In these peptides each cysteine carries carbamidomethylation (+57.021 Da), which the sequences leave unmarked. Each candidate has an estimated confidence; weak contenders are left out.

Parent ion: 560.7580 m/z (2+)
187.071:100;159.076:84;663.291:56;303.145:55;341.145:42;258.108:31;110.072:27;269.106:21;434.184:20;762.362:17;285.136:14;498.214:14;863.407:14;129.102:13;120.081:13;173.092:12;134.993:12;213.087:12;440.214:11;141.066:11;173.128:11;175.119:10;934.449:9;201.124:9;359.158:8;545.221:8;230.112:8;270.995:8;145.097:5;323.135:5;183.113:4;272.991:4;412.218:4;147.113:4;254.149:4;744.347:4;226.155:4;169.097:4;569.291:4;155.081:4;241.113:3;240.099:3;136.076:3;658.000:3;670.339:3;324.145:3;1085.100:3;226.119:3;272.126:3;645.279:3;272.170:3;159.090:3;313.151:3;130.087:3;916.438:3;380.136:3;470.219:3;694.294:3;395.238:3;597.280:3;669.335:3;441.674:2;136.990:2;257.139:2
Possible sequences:
- DAATVTQMHF - very high
Chemical formula: C48H73N13O16S
Theoretical neutral mass: 1119.5019 Da
Precursor error: -0.4 ppm
Intensity explained: 80%
Measured neutral mass: 1119.501 Da
Peak identities: 303.15 y2+, 434.18 y3+, 663.29 y5+, 762.36 y6+, 863.41 y7+, 934.45 y8+, 187.07 b2+, 258.11 b3+, 359.16 b4+, 285.14 y2-H2O+, 545.22 y4-NH3+, 645.28 y5-H2O+, 744.35 y6-H2O+, 916.44 y8-H2O+, 240.10 b3-H2O+, 341.15 b4-H2O+, 440.21 b5-H2O+, 159.08 a2+, 230.11 a3+, 145.10 int(AT-CO), 155.08 int(AT-H2O), 173.09 int(AT), 173.13 int(TV-CO), 183.11 int(TV-H2O), 201.12 int(TV), 241.11 int(MH-CO), 269.11 int(MH), 498.21 int(TQMH), 110.07 imm H, 120.08 imm F

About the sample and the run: The sample under study is from Homo sapiens. Dissociation method: HCD.